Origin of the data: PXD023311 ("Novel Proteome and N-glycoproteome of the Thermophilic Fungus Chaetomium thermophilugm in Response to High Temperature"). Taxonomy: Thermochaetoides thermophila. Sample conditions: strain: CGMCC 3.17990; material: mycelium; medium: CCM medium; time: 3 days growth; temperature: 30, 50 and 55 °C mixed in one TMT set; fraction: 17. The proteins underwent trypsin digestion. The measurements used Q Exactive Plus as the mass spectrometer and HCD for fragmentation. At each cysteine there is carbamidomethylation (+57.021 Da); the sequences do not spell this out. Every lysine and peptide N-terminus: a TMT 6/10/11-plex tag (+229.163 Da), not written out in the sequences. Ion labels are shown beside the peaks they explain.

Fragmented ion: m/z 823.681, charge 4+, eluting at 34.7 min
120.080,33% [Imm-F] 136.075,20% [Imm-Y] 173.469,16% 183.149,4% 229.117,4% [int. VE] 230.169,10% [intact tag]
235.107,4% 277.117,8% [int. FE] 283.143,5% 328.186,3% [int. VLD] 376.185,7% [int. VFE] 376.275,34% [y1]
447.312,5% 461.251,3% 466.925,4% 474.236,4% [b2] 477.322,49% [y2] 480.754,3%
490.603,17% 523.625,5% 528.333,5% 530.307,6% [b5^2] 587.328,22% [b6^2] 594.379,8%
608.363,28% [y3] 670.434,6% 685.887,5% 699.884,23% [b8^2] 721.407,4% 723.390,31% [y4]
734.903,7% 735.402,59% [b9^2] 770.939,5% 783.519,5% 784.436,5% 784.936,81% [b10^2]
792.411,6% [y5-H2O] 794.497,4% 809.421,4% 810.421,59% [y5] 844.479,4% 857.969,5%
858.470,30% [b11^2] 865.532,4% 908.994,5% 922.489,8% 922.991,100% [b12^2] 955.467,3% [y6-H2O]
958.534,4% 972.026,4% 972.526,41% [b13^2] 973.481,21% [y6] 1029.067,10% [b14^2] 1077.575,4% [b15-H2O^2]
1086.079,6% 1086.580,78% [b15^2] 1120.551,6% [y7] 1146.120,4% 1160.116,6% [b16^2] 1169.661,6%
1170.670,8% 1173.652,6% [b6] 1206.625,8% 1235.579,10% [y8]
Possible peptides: {"EDVEKNPQAVFEVLDFYSDMTK": "99%"}
PTMs: only the fixed ones
Formula: C140[13C]12H234N29[15N]3O46S
Calculated monoisotopic mass: 3290.6989 Da
Intensity explained: 81%
Backbone bonds with an ion: 17 of 21
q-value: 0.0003
Protein match: non-specific serine/threonine protein kinase (CTHT_0023350, G0S4S4)
Residues: 230-251
Protein's organism: Chaetomium thermophilum
Precursor neutral mass: 3290.695 Da
Order not fixed by the main ion series: E1-D2, V3-K5, P7-Q8